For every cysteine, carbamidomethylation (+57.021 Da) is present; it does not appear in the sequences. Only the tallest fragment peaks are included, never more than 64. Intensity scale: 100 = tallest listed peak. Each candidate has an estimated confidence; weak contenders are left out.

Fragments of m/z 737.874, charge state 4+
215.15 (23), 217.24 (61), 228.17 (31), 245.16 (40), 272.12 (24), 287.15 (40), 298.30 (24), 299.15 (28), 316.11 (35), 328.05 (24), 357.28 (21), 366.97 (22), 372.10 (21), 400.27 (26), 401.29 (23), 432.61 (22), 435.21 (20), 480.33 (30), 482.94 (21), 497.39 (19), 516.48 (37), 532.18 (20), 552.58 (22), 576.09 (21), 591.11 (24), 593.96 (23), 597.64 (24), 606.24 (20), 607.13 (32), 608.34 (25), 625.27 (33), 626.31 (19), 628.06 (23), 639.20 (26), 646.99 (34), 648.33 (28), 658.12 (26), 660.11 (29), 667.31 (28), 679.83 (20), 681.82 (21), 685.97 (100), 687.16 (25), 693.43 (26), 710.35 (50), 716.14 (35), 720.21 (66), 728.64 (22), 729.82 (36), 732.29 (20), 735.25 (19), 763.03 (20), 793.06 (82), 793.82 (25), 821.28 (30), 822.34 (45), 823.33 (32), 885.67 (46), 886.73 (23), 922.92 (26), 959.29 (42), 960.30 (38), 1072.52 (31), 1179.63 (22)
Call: MIAFLASDEAEWITGQIIHSEGGFIRG (confidence 0.99)
Molecular formula: C133H202N34O40S
Matched intensity: 35%
Cleavages seen: 11 of 26
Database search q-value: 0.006
Protein match: Uncharacterized oxidoreductase YjdA (yjdA, O31642)
Position in protein: 225-251
Protein's organism: Bacillus subtilis
Neutral mass: 2947.467 Da
Order not shown by the fragments: M1-I2, F4-L5, A6-E11, I13-T14, G15-I17, G22-G27
Interpreted peaks: 215.15 is y2-NH3+, 217.24 is a2+, 245.16 is b2+, 316.11 is b3+, 328.05 is y3-NH3+, 435.21 is a4+, 480.33 is y9++, 532.18 is y5-NH3+, 576.09 is b5+, 591.11 is y16+++, 606.24 is y6+, 685.97 is y13++, 735.25 is y7+, 793.06 is y15++, 822.34 is y8+, 885.67 is y16++, 959.29 is y9+, 1072.52 is y10+

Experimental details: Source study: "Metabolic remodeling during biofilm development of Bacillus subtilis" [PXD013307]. Sample: Bacillus subtilis subsp. subtilis NCIB 3610 = ATCC 6051 = DSM 10. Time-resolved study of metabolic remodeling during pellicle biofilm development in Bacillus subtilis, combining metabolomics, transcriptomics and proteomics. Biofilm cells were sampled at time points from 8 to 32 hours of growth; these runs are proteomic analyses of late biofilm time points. Experimental condition: strain: NCIB 3610; material: pellicle biofilm cells; time: 28 h. Protein cleavage by trypsin. The fragmentation method was HCD. Low-resolution MS/MS; allow 0.5 m/z on fragment masses.